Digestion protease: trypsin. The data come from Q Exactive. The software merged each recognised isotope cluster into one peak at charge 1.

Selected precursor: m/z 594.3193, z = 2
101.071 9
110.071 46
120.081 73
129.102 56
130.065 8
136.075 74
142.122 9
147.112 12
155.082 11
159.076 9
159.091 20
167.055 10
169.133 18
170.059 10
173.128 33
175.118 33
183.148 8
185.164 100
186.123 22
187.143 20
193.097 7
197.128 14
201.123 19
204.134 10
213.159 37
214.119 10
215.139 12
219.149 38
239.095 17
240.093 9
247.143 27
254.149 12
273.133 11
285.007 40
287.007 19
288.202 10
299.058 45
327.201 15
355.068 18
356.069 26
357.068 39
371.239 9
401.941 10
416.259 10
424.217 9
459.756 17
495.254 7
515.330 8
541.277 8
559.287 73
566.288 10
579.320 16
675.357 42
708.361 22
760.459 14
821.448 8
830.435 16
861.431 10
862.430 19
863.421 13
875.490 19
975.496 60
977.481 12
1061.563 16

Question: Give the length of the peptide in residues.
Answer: 9 residues long.

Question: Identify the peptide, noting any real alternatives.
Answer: LVNWC[+57.0215]VQLR (prob. 0.99)

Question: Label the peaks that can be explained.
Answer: 175.118 [y1], 288.202 [y2], 416.259 [y3], 515.330 [y4], 675.357 [y5], 861.431 [y6], 213.159 [b2], 327.201 [b3], 185.164 [a2], 101.071 [Q immonium], 159.091 [W immonium]